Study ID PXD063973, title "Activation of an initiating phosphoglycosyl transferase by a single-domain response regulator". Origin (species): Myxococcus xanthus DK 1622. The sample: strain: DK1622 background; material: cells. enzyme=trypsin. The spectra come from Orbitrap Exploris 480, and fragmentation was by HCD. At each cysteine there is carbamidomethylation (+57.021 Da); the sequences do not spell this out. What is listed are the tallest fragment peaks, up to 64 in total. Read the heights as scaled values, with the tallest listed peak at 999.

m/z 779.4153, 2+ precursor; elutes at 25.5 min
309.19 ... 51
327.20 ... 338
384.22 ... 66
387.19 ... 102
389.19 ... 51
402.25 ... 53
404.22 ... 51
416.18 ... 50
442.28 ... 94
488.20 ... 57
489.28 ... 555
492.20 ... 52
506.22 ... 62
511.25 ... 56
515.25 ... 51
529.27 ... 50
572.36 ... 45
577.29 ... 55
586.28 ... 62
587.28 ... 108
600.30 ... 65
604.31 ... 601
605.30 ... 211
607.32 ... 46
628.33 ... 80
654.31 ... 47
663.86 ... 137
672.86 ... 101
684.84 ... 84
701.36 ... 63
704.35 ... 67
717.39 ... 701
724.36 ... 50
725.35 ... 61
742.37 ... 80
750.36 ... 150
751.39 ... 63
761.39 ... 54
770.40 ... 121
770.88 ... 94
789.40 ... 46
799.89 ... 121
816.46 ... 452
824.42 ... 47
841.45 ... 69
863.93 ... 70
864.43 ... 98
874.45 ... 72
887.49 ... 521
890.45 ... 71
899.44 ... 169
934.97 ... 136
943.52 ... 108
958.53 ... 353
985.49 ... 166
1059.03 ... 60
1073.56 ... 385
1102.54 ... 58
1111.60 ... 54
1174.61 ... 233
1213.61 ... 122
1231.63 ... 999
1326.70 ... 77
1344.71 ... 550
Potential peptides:
#1 NVLGTDAAVLN[+0.9840]SGGIR | 99%
Mods: deamidation on N11
Protein: 5'-nucleotidase family protein (MXAN_2470, Q1D9I3)
Species: Myxococcus xanthus
Peak assignments:
402.25: y4
489.28: y5
604.31: y6
717.39: y7
816.46: y8
887.49: y9
958.53: y10
1073.56: y11
1174.61: y12
1231.63: y13
1344.71: y14
672.86: y14++
327.20: b3
384.22: b4
600.30: b6
742.37: b8
1213.61: b13
587.28: y6-NH3
607.32: y13-H2O++
1326.70: y14-H2O
663.86: y14-H2O++
309.19: b3-H2O
654.31: b7-NH3
724.36: b8-H2O
725.35: b8-NH3
824.42: b9-NH3
770.40: prec-H2O++
387.19: LGTD internal